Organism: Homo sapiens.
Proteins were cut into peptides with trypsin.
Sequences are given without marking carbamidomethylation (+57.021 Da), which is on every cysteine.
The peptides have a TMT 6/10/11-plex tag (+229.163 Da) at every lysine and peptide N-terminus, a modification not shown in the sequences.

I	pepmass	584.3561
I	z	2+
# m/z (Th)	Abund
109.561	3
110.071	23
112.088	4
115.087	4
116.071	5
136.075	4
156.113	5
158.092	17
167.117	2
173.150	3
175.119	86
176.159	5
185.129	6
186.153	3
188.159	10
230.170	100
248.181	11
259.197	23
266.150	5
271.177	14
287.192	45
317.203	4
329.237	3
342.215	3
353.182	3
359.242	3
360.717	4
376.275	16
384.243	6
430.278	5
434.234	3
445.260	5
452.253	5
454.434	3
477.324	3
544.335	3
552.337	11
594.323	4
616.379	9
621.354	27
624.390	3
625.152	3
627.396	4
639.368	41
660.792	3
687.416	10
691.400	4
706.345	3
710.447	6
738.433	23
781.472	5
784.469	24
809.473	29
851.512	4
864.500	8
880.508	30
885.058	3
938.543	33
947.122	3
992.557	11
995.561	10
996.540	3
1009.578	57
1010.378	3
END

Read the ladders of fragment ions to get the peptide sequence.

For the precursor at m/z 584.3561 in charge state 2+, the neutral mass is 1166.698 Da.

y ladder from the C-terminus, baseline water + proton = 19.018:
y1 175.119: +156.101 = R
y3 359.242: +184.123 = perhaps A + L/I (order unknown)
y4 430.278: +71.036 = A
y6 616.379: +186.101 = perhaps S + V (order unknown)
y7 687.416: +71.037 = A
y8 784.469: +97.053 = P
Last y ion to whole peptide (MH+): 383.24 = perhaps G + P, after taking off the terminal +229.16 (order unknown)

b-ion ladder, read starting at the N-terminus, from a single proton (1.007):
b1 287.192: +286.185 = G with the terminal +229.16
b2 384.243: +97.051 = P
b4 552.337: +168.094 = perhaps A + P (order unknown)
b5 639.368: +87.031 = S
b6 738.433: +99.065 = V
b7 809.473: +71.040 = A
b8 880.508: +71.035 = A
How far from the last b ion to MH+ minus water? 269.19 = perhaps L/I + R (order unknown)

The complement of y 175.119 lies 113.09 from b 880.508: L/I

Sequence matched: GPPASVAALR (theoretical mass 1166.697 Da). Telling L from I takes more than these masses.

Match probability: 99%
Fragment ions: 175.12 y1, 359.24 y3, 430.28 y4, 616.38 y6, 687.42 y7, 784.47 y8, 287.19 b1, 384.24 b2, 552.34 b4, 639.37 b5, 738.43 b6, 809.47 b7, 880.51 b8, 158.09 y1-NH3, 271.18 y2-NH3, 342.22 y3-NH3, 864.50 y9-NH3, 621.35 b5-H2O, 259.20 a1, 185.13 AL internal, 266.15 PPA internal, 353.18 PPAS internal, 452.25 PPASV internal, 112.09 imm. R-NH3, 230.17 intact tag